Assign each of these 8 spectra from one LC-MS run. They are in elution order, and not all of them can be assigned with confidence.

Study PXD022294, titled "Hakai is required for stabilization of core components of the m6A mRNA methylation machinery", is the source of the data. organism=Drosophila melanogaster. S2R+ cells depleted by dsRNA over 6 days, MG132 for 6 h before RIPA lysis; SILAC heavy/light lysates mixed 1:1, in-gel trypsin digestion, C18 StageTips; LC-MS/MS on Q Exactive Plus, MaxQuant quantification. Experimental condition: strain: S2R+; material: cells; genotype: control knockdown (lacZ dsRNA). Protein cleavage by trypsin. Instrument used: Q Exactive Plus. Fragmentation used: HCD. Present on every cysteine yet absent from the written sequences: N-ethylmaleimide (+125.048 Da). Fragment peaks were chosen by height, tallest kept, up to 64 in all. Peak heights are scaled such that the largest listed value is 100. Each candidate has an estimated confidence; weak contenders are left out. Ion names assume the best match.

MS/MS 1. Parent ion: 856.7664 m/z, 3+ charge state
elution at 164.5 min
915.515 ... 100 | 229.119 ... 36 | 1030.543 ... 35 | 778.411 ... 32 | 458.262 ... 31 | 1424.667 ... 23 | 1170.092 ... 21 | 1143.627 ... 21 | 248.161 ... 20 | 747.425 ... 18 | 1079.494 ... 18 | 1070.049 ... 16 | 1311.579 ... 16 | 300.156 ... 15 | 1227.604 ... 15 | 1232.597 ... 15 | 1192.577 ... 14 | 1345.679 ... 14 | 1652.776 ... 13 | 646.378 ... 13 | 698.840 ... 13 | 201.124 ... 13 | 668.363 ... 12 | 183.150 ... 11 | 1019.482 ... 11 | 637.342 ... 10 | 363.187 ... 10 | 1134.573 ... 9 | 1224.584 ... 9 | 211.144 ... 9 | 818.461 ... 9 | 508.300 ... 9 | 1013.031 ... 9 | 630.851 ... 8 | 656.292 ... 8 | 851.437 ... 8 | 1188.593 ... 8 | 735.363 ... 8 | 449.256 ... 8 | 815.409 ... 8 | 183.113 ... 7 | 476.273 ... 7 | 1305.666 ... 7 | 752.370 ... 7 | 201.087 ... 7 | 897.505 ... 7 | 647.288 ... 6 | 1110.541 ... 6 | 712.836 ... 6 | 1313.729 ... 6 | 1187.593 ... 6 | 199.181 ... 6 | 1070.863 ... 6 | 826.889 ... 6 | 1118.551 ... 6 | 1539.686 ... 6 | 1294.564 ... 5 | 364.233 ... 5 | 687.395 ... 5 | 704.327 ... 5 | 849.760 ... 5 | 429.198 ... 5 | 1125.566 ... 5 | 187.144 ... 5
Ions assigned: int. AE at 201.087, a2+ at 201.124, b2+ at 229.119, y2+ at 248.161, b3+ at 300.156, y3+ at 363.187, b4+ at 429.198, y9-H2O++ at 449.256, y9++ at 458.262, y4+ at 476.273, y6+ at 646.378, b13-H2O++ at 647.288, b13++ at 656.292, b14-NH3++ at 704.327, b14++ at 712.836, y7+ at 747.425, y8+ at 818.461, b16++ at 826.889, y9-H2O+ at 897.505, y9+ at 915.515, y20++ at 1013.031, y10+ at 1030.543, y21++ at 1070.049, y22-H2O++ at 1125.566, y22++ at 1134.573, y11+ at 1143.627, y23++ at 1170.092, y24++ at 1227.604, b13-NH3+ at 1294.564, b13+ at 1311.579, y13+ at 1313.729, b14+ at 1424.667, b16+ at 1652.776
Proposed sequence: IDAENGSIEHSTGILDPATGLIDTK isolated at M+1 (confidence 0.99)

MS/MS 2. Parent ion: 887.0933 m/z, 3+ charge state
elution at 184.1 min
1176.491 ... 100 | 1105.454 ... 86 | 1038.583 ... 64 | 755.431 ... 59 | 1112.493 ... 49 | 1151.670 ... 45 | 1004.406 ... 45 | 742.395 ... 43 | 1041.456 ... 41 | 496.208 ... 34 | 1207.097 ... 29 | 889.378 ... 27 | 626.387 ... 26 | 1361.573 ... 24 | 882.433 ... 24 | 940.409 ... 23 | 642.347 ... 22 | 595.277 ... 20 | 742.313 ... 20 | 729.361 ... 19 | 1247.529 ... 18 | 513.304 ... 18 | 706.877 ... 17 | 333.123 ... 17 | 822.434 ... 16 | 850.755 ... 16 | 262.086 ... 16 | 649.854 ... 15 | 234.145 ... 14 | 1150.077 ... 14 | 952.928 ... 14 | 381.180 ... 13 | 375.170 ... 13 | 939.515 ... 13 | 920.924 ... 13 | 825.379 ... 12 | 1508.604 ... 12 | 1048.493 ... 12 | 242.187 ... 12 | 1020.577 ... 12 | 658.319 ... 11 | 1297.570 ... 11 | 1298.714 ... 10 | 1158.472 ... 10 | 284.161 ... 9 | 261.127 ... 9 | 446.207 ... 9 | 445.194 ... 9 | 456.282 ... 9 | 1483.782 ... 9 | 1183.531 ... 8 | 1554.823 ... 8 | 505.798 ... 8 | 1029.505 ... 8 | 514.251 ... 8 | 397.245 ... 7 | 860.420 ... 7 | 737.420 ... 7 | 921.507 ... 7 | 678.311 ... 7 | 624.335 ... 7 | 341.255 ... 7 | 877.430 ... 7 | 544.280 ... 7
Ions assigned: y2+ at 234.145, b2+ at 242.187, int. IM(ox) at 261.127, int. M(ox)N at 262.086, int. PSV at 284.161, int. M(ox)NA at 333.123, b3+ at 341.255, int. IM(ox)N at 375.170, int. PSVI at 397.245, y7++ at 445.194, int. IM(ox)NA at 446.207, b4+ at 456.282, b5+ at 513.304, int. PSVIM(ox) at 544.280, b6+ at 626.387, b12++ at 649.854, int. PSVIM(ox)N at 658.319, b13++ at 706.877, b7-H2O+ at 737.420, y6+ at 742.313, b14++ at 742.395, b7+ at 755.431, b17-NH3++ at 877.430, y7+ at 889.378, y17-CH4SO++ at 920.924, b9-H2O+ at 921.507, b9+ at 939.515, y17++ at 952.928, y8+ at 1004.406, b10-H2O+ at 1020.577, b10+ at 1038.583, y9+ at 1105.454, b11+ at 1151.670, y10-H2O+ at 1158.472, y10+ at 1176.491, y11+ at 1247.529, b12+ at 1298.714, y12+ at 1361.573, b14+ at 1483.782, y13+ at 1508.604, b15+ at 1554.823
Proposed sequence: IKVDGLEPSVIM(ox)NAATDFM(diox)VDMSK (confidence 0.50) or IKVDGLEPSVIM(ox)NAATDFMVDM(diox)SK (confidence 0.35)
The fragments leave the site open.

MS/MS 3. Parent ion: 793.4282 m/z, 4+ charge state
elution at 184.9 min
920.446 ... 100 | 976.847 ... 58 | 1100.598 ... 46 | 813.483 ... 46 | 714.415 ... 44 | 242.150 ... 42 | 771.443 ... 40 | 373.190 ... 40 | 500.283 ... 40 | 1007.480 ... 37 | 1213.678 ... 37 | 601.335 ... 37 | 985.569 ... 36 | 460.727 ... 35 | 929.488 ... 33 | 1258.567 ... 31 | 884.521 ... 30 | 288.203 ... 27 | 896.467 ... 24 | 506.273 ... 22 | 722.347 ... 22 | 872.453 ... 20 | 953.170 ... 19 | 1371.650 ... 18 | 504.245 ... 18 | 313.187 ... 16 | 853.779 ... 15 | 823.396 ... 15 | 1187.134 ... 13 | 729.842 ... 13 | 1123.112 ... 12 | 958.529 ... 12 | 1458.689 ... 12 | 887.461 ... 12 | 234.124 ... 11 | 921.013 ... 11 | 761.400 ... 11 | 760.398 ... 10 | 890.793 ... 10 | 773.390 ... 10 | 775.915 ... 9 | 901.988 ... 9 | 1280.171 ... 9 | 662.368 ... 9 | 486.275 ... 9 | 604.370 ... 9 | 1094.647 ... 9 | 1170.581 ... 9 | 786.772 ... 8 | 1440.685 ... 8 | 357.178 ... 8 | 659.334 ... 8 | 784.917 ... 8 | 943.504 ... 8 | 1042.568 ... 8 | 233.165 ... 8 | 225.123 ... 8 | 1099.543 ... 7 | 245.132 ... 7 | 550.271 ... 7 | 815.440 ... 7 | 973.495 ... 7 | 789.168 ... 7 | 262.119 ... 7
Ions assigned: b2-NH3+ at 225.123, b2+ at 242.150, b3+ at 313.187, int. DQL at 357.178, y22+++ at 815.440, y23+++ at 853.779, y24+++ at 896.467, y16++ at 901.988, y25+++ at 929.488, y26+++ at 953.170, y17++ at 958.529, y27+++ at 976.847, y21++ at 1187.134, y23++ at 1280.171
Proposed sequence: LQAAVQDAESQLLSKDQLLESLRSEQAAK isolated at M+1 (confidence 0.80)

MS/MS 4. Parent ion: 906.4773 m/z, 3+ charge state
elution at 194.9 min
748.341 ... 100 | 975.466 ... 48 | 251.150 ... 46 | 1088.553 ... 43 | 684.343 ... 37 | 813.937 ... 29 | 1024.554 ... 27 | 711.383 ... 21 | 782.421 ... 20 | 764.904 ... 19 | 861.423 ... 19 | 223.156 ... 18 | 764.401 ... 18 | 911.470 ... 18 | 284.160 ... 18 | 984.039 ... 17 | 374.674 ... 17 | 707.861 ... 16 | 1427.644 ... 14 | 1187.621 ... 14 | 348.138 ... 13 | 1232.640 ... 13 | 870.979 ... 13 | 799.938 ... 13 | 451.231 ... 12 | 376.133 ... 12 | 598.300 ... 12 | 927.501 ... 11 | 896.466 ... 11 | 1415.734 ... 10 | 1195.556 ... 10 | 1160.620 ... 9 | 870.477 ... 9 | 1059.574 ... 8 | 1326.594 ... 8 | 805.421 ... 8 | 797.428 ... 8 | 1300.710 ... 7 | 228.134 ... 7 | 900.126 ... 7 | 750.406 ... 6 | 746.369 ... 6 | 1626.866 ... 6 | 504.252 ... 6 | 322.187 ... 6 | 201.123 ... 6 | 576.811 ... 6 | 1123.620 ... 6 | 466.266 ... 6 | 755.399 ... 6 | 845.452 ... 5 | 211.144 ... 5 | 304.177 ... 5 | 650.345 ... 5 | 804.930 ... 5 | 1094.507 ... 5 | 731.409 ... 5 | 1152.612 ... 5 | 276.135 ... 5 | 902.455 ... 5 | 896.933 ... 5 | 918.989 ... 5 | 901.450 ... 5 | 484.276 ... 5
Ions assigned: int. LP at 211.144, a2+ at 223.156, int. IN at 228.134, b2+ at 251.150, int. QF at 276.135, b3-H2O+ at 304.177, b3+ at 322.187, y8++ at 374.674, b4+ at 451.231, y6+ at 504.252, b10++ at 576.811, b5+ at 598.300, b11++ at 650.345, y8-CH4SO+ at 684.343, b12++ at 707.861, b6+ at 711.383, y8+ at 748.341, b13-H2O++ at 755.399, b13++ at 764.401, b13++ iso1 at 764.904, b7+ at 782.421, y9-CH4SO+ at 797.428, b14-H2O++ at 804.930, b14-NH3++ at 805.421, b14++ at 813.937, y9+ at 861.423, b15++ at 870.477, b15++ iso1 at 870.979, b8+ at 896.466, y10-CH4SO+ at 911.470, b16-NH3++ at 918.989, b16++ at 927.501, y10+ at 975.466, b17++ at 984.039, b9+ at 1024.554, y11+ at 1088.553, y12-CH4SO+ at 1123.620, b10+ at 1152.612, y12+ at 1187.621, y23++ at 1232.640, y13+ at 1300.710, y14+ at 1415.734, b14+ at 1626.866
Proposed sequence: HLAEFLANKQFDLVINLPM(ox)SGGGAR isolated at M+3 (confidence 0.99)

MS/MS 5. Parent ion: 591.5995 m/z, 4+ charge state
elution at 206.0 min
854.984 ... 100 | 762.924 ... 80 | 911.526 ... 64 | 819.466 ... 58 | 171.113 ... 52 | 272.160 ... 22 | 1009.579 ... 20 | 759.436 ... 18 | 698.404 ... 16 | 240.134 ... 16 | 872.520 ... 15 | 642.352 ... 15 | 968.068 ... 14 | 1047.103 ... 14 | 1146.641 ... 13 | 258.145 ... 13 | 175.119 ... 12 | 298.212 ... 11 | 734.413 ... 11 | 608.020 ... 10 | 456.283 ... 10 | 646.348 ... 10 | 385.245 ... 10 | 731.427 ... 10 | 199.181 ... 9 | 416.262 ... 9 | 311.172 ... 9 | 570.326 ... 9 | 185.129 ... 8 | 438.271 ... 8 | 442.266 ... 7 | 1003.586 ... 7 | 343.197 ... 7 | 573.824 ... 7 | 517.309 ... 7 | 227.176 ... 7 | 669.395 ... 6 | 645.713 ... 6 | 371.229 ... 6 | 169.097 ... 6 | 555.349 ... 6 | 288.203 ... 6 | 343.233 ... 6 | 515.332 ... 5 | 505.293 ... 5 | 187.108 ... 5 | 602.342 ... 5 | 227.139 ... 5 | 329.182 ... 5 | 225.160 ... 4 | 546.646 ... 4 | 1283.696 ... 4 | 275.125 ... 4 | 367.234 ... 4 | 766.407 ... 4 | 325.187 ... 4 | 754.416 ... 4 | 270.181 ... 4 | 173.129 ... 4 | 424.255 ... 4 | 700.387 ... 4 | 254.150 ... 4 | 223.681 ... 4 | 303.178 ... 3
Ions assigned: int. VS-H2O at 169.097, b2+ at 171.113, y1+ at 175.119, int. AL at 185.129, int. VS at 187.108, int. LL-CO at 199.181, int. LL at 227.176, int. AVS-H2O at 240.134, int. SAL-H2O at 254.150, int. AVS at 258.145, b3+ at 270.181, int. SAL at 272.160, int. HH at 275.125, int. ALL at 298.212, y2+ at 303.178, int. TLQ-H2O at 325.187, int. AVSA at 329.182, int. TLQ at 343.197, int. VSAL at 371.229, int. SALL at 385.245, y3+ at 416.262, y8++ at 505.293, y4+ at 517.309, y14+++ at 546.646, y15+++ at 570.326, y9++ at 573.824, y16+++ at 608.020, y10++ at 642.352, y17+++ at 645.713, y5+ at 646.348, y18+++ at 669.395, y19+++ at 698.404, y20+++ at 731.427, y12++ at 734.413, y13-NH3++ at 754.416, y6+ at 759.436, y13++ at 762.924, y14++ at 819.466, y15++ at 854.984, y7+ at 872.520, y16++ at 911.526, y17++ at 968.068, y18++ at 1003.586, y8+ at 1009.579, y19++ at 1047.103, y9+ at 1146.641, y10+ at 1283.696
Proposed sequence: VAVSALLALGALHHHLIETLQR isolated at M+1 (confidence 0.99)

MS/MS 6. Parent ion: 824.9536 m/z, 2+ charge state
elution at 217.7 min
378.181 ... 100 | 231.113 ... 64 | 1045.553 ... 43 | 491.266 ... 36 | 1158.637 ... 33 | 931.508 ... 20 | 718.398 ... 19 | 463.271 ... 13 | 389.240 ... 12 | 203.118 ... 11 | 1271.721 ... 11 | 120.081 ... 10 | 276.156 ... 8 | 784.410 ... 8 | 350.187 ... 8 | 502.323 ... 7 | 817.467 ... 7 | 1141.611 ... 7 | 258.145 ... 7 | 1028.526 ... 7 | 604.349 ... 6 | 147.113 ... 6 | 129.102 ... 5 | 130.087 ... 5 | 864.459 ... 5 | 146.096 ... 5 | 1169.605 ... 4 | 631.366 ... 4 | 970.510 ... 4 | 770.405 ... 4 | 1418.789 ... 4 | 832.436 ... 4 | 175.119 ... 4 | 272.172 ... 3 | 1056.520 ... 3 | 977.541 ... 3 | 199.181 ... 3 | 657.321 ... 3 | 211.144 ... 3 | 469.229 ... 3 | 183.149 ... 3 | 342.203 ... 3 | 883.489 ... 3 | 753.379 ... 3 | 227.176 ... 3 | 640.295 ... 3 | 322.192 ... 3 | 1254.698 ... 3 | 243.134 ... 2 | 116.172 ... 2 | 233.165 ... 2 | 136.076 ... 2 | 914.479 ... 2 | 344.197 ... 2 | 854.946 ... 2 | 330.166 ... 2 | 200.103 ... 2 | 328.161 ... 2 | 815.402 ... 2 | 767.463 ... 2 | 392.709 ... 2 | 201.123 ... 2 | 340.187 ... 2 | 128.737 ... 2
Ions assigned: Imm-F at 120.081, y1-H2O+ at 129.102, y1-NH3+ at 130.087, a1+ at 146.096, y1+ at 147.113, int. LL-CO at 199.181, a2+ at 203.118, int. LL at 227.176, b2+ at 231.113, int. EI at 243.134, y2-H2O+ at 258.145, y2+ at 276.156, int. NNV at 328.161, int. SEI at 330.166, a3+ at 350.187, b3+ at 378.181, y3+ at 389.240, a4+ at 463.271, b4+ at 491.266, y4+ at 502.323, b5+ at 604.349, y5+ at 631.366, b6+ at 718.398, b7-NH3+ at 815.402, y7+ at 817.467, b7+ at 832.436, b8-NH3+ at 914.479, b8+ at 931.508, y9-NH3+ at 1028.526, y9+ at 1045.553, y10-NH3+ at 1141.611, y10+ at 1158.637, y11-NH3+ at 1254.698, y11+ at 1271.721, y12+ at 1418.789
Proposed sequence: (+26)-FGFLLNNVSEIIEK (confidence 0.85)

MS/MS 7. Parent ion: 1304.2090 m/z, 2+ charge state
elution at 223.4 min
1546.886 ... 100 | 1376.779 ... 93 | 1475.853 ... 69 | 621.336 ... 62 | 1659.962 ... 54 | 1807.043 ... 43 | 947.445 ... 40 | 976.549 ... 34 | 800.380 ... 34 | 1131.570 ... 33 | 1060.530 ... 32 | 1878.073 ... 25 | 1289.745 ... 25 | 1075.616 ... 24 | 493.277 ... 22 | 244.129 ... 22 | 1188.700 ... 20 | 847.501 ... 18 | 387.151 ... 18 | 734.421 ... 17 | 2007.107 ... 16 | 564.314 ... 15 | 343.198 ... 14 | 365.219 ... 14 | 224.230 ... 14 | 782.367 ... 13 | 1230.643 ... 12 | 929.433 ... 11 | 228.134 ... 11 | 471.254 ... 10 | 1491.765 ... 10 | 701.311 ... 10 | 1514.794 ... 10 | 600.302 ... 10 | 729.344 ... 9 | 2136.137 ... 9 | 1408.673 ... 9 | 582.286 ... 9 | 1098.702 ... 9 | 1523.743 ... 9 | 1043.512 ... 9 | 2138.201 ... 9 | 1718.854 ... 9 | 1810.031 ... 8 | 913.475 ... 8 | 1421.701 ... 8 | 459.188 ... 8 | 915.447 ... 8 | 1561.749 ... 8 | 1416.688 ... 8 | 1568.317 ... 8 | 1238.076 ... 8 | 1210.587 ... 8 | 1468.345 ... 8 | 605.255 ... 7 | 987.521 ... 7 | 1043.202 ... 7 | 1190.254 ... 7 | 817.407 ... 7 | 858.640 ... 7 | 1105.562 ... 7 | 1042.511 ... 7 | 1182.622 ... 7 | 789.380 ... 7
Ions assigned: int. VQ at 228.134, b3+ at 244.129, b4+ at 343.198, y3+ at 365.219, int. QEE at 387.151, b5+ at 471.254, y4+ at 493.277, y5+ at 564.314, b6-H2O+ at 582.286, b6+ at 600.302, y6+ at 621.336, b7+ at 729.344, y7+ at 734.421, b8-H2O+ at 782.367, b8+ at 800.380, y8+ at 847.501, b9-H2O+ at 929.433, b9+ at 947.445, y9+ at 976.549, b10-H2O+ at 1042.511, b10-NH3+ at 1043.512, b10+ at 1060.530, y10+ at 1075.616, b11+ at 1131.570, y11+ at 1188.700, b12+ at 1230.643, y12+ at 1289.745, y13+ at 1376.779, y14+ at 1475.853, y15+ at 1546.886, y16+ at 1659.962, y17+ at 1807.043, y18+ at 1878.073, y19+ at 2007.107
Proposed sequence: SGVVQEEAFLAVSTLVELLGAQFAK isolated at M+1 (confidence 0.99)

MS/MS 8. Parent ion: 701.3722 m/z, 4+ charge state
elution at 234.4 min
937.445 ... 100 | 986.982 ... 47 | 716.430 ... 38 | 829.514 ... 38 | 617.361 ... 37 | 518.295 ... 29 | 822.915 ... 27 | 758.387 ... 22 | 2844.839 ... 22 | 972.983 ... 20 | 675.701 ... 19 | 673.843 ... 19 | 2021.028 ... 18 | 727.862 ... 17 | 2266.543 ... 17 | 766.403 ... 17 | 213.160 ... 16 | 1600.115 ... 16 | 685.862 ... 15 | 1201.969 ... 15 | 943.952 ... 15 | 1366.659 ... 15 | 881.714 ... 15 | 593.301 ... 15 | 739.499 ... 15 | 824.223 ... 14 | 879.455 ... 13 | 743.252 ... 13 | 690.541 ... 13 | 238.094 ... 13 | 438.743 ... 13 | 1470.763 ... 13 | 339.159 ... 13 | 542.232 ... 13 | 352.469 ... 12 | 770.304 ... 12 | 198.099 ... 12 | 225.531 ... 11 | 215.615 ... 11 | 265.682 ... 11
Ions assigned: int. VI at 213.160, y5+ at 518.295, b6+ at 593.301, y6+ at 617.361, y7+ at 716.430, b13++ at 758.387, b14++ at 822.915, y8+ at 829.514, b16++ at 937.445, b17++ at 986.982
Proposed sequence: AVIHGDPFRIDFFENDVLVVSVNAK isolated at M+1 (confidence 0.90)